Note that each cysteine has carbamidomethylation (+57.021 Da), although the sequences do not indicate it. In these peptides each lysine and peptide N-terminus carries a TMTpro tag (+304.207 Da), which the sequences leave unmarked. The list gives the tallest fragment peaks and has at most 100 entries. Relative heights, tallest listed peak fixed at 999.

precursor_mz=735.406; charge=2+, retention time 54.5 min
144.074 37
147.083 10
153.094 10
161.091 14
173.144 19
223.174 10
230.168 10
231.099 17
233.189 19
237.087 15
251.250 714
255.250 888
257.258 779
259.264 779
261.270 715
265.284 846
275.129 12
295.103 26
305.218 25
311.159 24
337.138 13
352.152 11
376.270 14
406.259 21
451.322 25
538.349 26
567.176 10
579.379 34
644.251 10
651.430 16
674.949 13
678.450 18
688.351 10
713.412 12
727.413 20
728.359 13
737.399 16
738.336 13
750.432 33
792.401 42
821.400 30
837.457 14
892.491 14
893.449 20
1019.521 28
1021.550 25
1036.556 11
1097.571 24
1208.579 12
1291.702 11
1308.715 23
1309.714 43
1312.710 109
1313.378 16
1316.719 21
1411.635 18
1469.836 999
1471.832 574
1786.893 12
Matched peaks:
451.322,y1 +K
538.349,y2 +S
750.432,y4 +PD
837.457,y5 +S
Proposed sequence: VDNSPDSK
Confidence in the match: 0.90
Modified residues: only the fixed ones | Formula: C50[13C]14H106N12[15N]4O22 | Monoisotopic mass: 1468.8019 Da | Cleavages seen: 4 of 7 | Protein match: Intraflagellar transport protein 140 homolog (Ift140, G3HBX9) | Location: 591-598 | Neutral mass: 1468.797 Da | Order taken from the database: V1-N3, P5-D6

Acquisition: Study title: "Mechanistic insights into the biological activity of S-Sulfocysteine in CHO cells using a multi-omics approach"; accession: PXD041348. Organism: Cricetulus griseus. Proteolysis was carried out with trypsin. The mass spectrometer was timsTOF Pro.